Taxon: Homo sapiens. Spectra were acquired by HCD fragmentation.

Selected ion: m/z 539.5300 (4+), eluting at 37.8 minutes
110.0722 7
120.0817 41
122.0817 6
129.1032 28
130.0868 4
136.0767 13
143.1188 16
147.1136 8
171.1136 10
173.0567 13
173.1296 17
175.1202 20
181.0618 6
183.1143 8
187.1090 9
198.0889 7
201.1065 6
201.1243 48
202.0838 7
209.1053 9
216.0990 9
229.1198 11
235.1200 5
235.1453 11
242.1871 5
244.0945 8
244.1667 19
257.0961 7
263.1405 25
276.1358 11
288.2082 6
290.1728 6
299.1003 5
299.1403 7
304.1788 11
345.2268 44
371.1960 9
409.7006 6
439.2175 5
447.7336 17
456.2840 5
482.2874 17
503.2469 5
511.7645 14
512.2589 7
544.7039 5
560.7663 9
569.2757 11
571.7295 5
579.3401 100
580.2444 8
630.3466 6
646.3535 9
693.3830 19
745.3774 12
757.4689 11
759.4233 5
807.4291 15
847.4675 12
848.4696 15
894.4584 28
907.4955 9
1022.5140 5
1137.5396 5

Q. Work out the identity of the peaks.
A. 110.0722 immonium H, 120.0817 immonium F, 143.1188 int. GL-CO, 171.1136 int. GL, 173.0567 int. DG, 173.1296 int. SL-CO, 175.1202 y1, 183.1143 int. SL-H2O, 198.0889 int. QS-H2O, 201.1243 int. SL, 202.0838 int. SN, 216.0990 int. QS, 229.1198 int. LD, 235.1200 int. PH, 242.1871 b2, 244.0945 int. DGA, 276.1358 int. FQ, 288.2082 y2, 290.1728 y5²⁺, 345.2268 y3, 439.2175 y8-NH3²⁺, 447.7336 y8²⁺, 456.2840 b4, 482.2874 y4, 503.2469 y10-NH3²⁺, 511.7645 y10²⁺, 560.7663 y11-NH3²⁺, 569.2757 y11²⁺, 579.3401 y5, 693.3830 y6, 807.4291 y7, 894.4584 y8, 1022.5140 y10, 1137.5396 y11

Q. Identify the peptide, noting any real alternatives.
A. LKDVFQSSLDGASNNPHGLR 99%